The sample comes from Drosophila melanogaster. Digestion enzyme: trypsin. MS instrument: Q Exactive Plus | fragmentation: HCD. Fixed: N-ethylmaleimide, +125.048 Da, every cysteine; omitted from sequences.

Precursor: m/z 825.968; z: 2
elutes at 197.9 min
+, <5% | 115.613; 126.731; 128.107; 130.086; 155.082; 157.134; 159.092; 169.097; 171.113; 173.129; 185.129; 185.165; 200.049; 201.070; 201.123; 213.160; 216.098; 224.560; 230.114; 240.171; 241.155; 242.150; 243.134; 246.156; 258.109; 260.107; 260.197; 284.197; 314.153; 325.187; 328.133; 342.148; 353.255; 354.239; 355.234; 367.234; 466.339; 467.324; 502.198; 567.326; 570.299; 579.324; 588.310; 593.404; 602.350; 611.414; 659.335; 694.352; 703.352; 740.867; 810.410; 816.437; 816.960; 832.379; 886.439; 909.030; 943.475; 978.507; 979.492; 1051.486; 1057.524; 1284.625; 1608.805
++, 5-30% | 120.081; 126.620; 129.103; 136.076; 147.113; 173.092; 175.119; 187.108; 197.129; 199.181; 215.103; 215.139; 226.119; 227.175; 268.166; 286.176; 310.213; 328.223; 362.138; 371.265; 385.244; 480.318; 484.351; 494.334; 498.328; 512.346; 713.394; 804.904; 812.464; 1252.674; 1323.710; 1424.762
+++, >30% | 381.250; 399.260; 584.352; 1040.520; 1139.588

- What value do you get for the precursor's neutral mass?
  1649.921 Da, i.e. (m/z − 1.00728) × 2.

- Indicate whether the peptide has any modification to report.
  None.

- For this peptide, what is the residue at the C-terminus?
  That is arginine (R).

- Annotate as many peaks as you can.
  175.119: y1+ +R, 246.156: y2+ +A, 584.352: y5+ +PQL, 713.394: y6+ +E, 812.464: y7+ +V, 1040.520: y8+ +C, 1139.588: y9+ +V, 570.299: y9++, 1252.674: y10+ +I, 1323.710: y11+ +A, 1424.762: y12+ +T, 227.175: b2+ +LL, 328.223: b3+ +T, 399.260: b4+ +A, 512.346: b5+ +I, 611.414: b6+ +V, 567.326: y5-NH3+, 310.213: b3-H2O+, 381.250: b4-H2O+, 494.334: b5-H2O+, 593.404: b6-H2O+, 199.181: a2+, 371.265: a4+, 484.351: a5+, 816.960: precursor-H2O++, 155.082: internal-TA-H2O, 157.134: internal-AI-CO, 173.092: internal-TA, 185.129: internal-AI, 185.165: internal-IV-CO, 197.129: internal-LT-H2O, 213.160: internal-IV, 215.139: internal-LT, 226.119: internal-PQ, 242.150: internal-QL, 268.166: internal-LTA-H2O, 284.197: internal-AIV, 286.176: internal-LTA, 328.133: internal-VC, 385.244: internal-TAIV

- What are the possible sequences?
  LLTAIVCVEPQLAR
Assignment confidence: secure

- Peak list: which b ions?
  b2, b3, b4, b5 and b6.

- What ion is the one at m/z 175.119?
  The peak at m/z 175.119 is the ion y1+, which here means the last residue (R), charge 1+.

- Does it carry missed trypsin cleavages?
  No missed sites.

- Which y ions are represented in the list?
  y1, y2, y5, y6, y7, y8, y9, y10, y11 and y12.